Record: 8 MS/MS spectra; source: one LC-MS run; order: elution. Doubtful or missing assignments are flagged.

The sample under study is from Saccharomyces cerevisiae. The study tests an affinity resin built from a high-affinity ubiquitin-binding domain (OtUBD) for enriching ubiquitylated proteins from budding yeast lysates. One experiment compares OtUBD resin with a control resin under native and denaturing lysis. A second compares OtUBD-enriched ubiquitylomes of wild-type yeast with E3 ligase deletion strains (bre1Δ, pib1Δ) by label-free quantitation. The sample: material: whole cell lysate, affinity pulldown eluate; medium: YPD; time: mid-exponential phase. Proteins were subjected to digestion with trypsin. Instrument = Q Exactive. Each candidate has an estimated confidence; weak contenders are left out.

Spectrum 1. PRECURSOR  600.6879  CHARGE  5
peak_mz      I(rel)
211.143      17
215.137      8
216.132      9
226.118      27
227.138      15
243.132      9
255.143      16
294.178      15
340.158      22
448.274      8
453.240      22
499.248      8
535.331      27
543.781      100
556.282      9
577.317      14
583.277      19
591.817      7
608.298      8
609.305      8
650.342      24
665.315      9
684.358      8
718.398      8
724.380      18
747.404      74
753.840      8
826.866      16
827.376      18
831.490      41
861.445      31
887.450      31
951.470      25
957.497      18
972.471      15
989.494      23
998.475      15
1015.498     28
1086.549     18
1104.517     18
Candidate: LIEHDPVEGNLEFDSTNHPDYDVSKK as its M+1 isotope - low, 60%
What each peak is:
| m/z | ion |
|---|---|
| 608.298 | b5 |
| 609.305 | b11(2+) |
| 665.315 | b12-NH3(2+) |
| 826.866 | y14(2+) |
| 951.470 | y8 |
| 972.471 | b9-H2O |
| 1104.517 | b10 |

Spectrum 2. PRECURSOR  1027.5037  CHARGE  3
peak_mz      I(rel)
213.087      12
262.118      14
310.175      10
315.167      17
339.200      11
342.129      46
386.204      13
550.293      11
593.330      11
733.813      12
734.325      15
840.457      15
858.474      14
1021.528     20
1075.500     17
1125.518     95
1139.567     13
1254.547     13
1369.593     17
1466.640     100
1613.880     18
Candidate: EKYPQLVYPDLGPLPDEPGYEEFQQK as its M+1 isotope - high, 90%
What each peak is:
| m/z | ion |
|---|---|
| 213.087 | int. PD |
| 339.200 | int. PQL |
| 342.129 | int. PDE |
| 386.204 | y3-NH3 |
| 550.293 | y4 |
| 593.330 | int. PDLGPL |
| 733.813 | y12(2+) |
| 840.457 | b7-H2O |
| 858.474 | b7 |
| 1021.528 | b8 |
| 1125.518 | y9 |
| 1254.547 | y10 |
| 1369.593 | y11 |
| 1466.640 | y12 |
| 1613.880 | b14 |

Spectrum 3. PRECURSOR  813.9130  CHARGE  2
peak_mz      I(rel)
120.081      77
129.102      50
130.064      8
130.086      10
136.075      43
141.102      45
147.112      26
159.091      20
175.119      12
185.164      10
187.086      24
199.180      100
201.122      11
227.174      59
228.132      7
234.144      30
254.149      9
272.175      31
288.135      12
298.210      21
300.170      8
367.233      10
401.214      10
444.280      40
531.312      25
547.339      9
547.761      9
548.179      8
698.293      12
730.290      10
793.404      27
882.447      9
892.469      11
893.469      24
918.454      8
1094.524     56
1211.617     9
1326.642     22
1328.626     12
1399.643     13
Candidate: IIASFPDC[Methylthio]SVVTISK as its M+1 isotope - high, 90%
What each peak is:
| m/z | ion |
|---|---|
| 120.081 | Imm-F |
| 129.102 | y1-H2O |
| 130.086 | y1-NH3 |
| 147.112 | y1 |
| 199.180 | a2 |
| 201.122 | int. VT |
| 227.174 | b2 |
| 234.144 | y2 |
| 298.210 | b3 |
| 367.233 | y7(2+) |
| 547.339 | y5 |
| 547.761 | y10(2+) |
| 548.179 | int. PDC[Methylthio]SV |
| 882.447 | y8 |
| 1094.524 | y10 |
| 1328.626 | y12 |
| 1399.643 | y13 |

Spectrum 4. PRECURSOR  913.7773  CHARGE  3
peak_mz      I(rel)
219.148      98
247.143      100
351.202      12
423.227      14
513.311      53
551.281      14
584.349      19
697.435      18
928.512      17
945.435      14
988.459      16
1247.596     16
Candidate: VFISTTNSSSEPEREFEVYLFEK as its M+1 isotope - low, 55%
What each peak is:
| m/z | ion |
|---|---|
| 219.148 | a2 |
| 247.143 | b2 |
| 423.227 | y3 |
| 988.459 | y16(2+) |

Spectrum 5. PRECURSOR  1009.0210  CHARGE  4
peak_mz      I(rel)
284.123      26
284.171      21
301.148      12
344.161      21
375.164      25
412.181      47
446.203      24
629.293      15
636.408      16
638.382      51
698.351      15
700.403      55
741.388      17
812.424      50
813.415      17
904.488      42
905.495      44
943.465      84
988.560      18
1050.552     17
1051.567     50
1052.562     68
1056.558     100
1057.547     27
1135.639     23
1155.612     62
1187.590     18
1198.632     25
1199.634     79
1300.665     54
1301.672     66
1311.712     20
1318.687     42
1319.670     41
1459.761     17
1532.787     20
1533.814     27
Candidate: LSPYNAVALDKPIQDISYDPAVQTLYVLMADQTIHK as its M+2 isotope - very low, 30%; else LSPYN[Deamidated]AVALDKPIQDISYDPAVQTLYVLMADQTIHK as its M+1 isotope - very low, 30%; else LSPYNAVALDKPIQDISYDPAVQ[Deamidated]TLYVLMADQTIHK as its M+1 isotope - very low, 20%; else LSPYNAVALDKPIQ[Deamidated]DISYDPAVQTLYVLMADQTIHK as its M+1 isotope - very low, 10%
What each peak is (best match):
| m/z | ion |
|---|---|
| 284.123 | int. DPA |
| 284.171 | y2 |
| 375.164 | int. PYN |
| 446.203 | int. PYNA |
| 629.293 | b6-NH3 |
| 741.388 | y6 |
| 812.424 | y7 |
| 813.415 | b15(2+) |
| 904.488 | b17-H2O(2+) |
| 943.465 | y8 |
| 1056.558 | y9 |
| 1155.612 | y10 |
| 1300.665 | b24(2+) |
| 1301.672 | y11-NH3 |
| 1318.687 | y11 |
| 1532.787 | y13 |

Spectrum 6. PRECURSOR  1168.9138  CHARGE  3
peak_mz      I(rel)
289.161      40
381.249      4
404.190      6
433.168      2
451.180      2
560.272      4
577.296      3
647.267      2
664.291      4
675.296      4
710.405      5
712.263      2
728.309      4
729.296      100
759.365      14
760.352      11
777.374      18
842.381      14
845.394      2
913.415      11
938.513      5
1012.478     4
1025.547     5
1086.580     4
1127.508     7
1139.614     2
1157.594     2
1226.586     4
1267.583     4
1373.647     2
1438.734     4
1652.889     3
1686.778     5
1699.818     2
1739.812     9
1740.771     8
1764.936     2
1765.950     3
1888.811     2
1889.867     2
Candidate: IRDIENLVADAVEVNIPFN[Deamidated]NPITGFC[Methylthio]AFTHK - very low, 30%; else IRDIENLVADAVEVNIPFNN[Deamidated]PITGFC[Methylthio]AFTHK - very low, 25%
What each peak is (best match):
| m/z | ion |
|---|---|
| 1267.583 | y11 |
| 1373.647 | y25-H2O(2+) |
| 1438.734 | b13 |
| 1740.771 | y15 |
| 1764.936 | b16 |
| 1765.950 | b16 isotope |

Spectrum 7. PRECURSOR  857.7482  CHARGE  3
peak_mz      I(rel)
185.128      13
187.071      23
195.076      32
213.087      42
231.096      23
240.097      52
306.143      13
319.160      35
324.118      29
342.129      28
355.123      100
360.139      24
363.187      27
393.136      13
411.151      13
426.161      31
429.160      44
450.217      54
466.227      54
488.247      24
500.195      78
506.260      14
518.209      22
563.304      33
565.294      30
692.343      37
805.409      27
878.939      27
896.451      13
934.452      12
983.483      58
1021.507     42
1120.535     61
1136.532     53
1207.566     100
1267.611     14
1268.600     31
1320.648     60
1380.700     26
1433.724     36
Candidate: QQDAEELFTQLFHSMSIVFGDK as its M+1 isotope - high, 85%
What each peak is:
| m/z | ion |
|---|---|
| 240.097 | b2-NH3 |
| 319.160 | y3 |
| 355.123 | b3-NH3 |
| 426.161 | b4-NH3 |
| 466.227 | y4 |
| 565.294 | y5 |
| 805.409 | y14(2+) |
| 878.939 | y15(2+) |
| 896.451 | y8 |
| 983.483 | y9 |
| 1120.535 | y10 |
| 1267.611 | y11 |
| 1380.700 | y12 |

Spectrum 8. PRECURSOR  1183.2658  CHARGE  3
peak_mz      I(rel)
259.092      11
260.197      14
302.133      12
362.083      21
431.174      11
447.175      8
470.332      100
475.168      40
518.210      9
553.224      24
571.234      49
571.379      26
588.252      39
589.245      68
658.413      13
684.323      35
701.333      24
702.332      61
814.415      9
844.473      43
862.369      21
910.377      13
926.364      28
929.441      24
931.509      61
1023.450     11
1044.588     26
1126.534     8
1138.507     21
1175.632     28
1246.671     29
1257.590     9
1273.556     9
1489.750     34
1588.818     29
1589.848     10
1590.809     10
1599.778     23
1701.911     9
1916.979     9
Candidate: TAEESAIPC[Methylthio]DLILLDGSAIVNEAMLSGESTPLLK as its M+1 isotope - very high, 99%
What each peak is:
| m/z | ion |
|---|---|
| 259.092 | int. EE |
| 260.197 | y2 |
| 302.133 | b3 |
| 362.083 | int. PC[Methylthio]D |
| 431.174 | b4 |
| 470.332 | y4 |
| 475.168 | int. IPC[Methylthio]D |
| 518.210 | b5 |
| 571.234 | b6-H2O |
| 571.379 | y5 |
| 588.252 | int. PC[Methylthio]DLI |
| 589.245 | b6 |
| 658.413 | y6 |
| 684.323 | b7-H2O |
| 701.333 | int. PC[Methylthio]DLIL |
| 702.332 | b7 |
| 844.473 | y8 |
| 931.509 | y9 |
| 1044.588 | y10 |
| 1175.632 | y11 |
| 1246.671 | y12 |
| 1489.750 | y14 |
| 1588.818 | y15 |
| 1701.911 | y16 |
| 1916.979 | y19 |